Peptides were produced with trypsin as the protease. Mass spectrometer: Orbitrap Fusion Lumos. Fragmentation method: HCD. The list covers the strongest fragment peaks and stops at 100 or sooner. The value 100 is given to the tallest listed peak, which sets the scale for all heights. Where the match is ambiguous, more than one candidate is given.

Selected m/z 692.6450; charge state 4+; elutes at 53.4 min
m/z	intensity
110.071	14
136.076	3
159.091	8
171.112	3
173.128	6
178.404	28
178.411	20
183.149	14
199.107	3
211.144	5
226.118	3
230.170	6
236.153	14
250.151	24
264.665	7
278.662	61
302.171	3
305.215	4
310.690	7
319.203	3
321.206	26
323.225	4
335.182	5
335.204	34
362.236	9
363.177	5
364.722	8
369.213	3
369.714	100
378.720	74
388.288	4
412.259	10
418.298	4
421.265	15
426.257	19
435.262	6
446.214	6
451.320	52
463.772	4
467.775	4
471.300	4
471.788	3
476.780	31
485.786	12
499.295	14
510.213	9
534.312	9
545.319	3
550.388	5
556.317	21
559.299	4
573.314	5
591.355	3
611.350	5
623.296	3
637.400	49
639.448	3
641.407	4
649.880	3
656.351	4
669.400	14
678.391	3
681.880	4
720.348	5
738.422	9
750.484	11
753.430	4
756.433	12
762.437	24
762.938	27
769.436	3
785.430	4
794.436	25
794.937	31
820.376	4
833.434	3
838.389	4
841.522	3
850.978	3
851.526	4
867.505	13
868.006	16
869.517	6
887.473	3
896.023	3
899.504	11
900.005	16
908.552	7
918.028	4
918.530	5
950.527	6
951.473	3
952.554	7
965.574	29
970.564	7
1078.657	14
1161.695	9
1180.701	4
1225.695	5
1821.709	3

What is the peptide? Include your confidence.
(+304.21)-GHGLSITPLPAGHM(+15.99)IGGTIWK(+304.21) (confidence 0.99)

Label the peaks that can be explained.
imm H = 110.071; imm W = 159.091; internal GL = 171.112; internal PL-CO = 183.149; internal TP = 199.107; internal PL = 211.144; internal PAG = 226.118; b2++ = 250.151; b3++ = 278.662; internal SIT = 302.171; whole tag = 305.215; y2-NH3++ = 310.690; y2++ = 319.203; b4++ = 335.204; b1 = 362.236; internal PAGH = 363.177; b5-H2O++ = 369.714; b5++ = 378.720; b6-H2O++ = 426.257; b6++ = 435.262; y1 = 451.320; a2 = 471.300; b7-H2O++ = 476.780; b7++ = 485.786; b2 = 499.295; internal PAGHM(+15.99) = 510.213; b8++ = 534.312; b3 = 556.317; internal PLPAGH = 573.314; internal PAGHM(+15.99)I = 623.296; y2 = 637.400; a4 = 641.407; y9-CH4SO++ = 649.880; b4 = 669.400; y9++ = 681.880; b5-H2O = 738.422; y3 = 750.484; b5 = 756.433; y12-CH4SO++ = 762.437; b13-H2O++ = 762.938; y12-H2O++ = 785.430; y12++ = 794.436; y12++ iso1 = 794.937; a6 = 841.522; y13++ = 850.978; y4 = 851.526; y14-CH4SO++ = 867.505; y14-CH4SO++ iso1 = 868.006; b6 = 869.517; y14++ = 899.504; y14++ iso1 = 900.005; y5 = 908.552; b7-H2O = 952.554; y6 = 965.574; b7 = 970.564; y7 = 1078.657; y8-CH4SO = 1161.695; b9 = 1180.701; y8 = 1225.695

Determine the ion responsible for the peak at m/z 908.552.
What appears at m/z 908.552 is y5, namely the last 5 residues (GTIWK), charge 1+.